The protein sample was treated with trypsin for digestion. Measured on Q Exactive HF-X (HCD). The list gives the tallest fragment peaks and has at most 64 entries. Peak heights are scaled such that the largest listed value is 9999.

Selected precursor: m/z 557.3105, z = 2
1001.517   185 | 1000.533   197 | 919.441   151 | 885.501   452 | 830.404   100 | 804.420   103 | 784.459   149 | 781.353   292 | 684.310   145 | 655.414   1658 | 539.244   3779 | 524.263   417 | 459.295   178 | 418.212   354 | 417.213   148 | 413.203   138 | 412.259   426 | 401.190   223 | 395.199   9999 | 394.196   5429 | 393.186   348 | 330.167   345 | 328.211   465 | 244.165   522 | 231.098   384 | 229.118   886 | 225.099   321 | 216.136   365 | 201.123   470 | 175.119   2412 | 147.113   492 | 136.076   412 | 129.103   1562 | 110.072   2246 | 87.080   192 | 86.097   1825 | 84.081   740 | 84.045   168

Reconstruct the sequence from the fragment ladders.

The precursor m/z of 557.3105 at charge 2+ translates to a neutral mass of 1112.606 Da.

y series read C-terminus first; origin at water plus a proton (19.018):
y1 147.113: +128.095 = K
y2 244.165: +97.052 = P
y4 459.295: +215.130 = maybe K + S; order not shown
y6 655.414: +196.119 = maybe P + V; order not shown
y7 784.459: +129.045 = E
y8 885.501: +101.042 = T
y9 1000.533: +115.032 = D
Intact peptide (MH+) less the final y ion: 113.08 = L/I

Take a proton (1.007) as the start and read the b series from the N-terminus:
b2 229.118: +228.111 = maybe D + L/I, or E + V, or M + P; order not shown
b3 330.167: +101.049 = T

Sequence with mass gaps: LDTE<196.119><215.130>PK. L stands for leucine or isoleucine, which have the same mass.

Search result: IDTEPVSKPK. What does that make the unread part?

Gap 196.119 -> PV (196.121)
Gap 215.130 -> SK (215.127)
The peptide's calculated mass is 1112.608 Da.

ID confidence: 99%
Ions assigned: y1 147.113, y2 244.165, y4 459.295, y6 655.414, y6++ 328.211, y7 784.459, y8 885.501, y9 1000.533, b2 229.118, b3 330.167, y1-H2O 129.103, a2 201.123, immonium E-H2O 84.045, immonium K-NH3 84.081, immonium L/I 86.097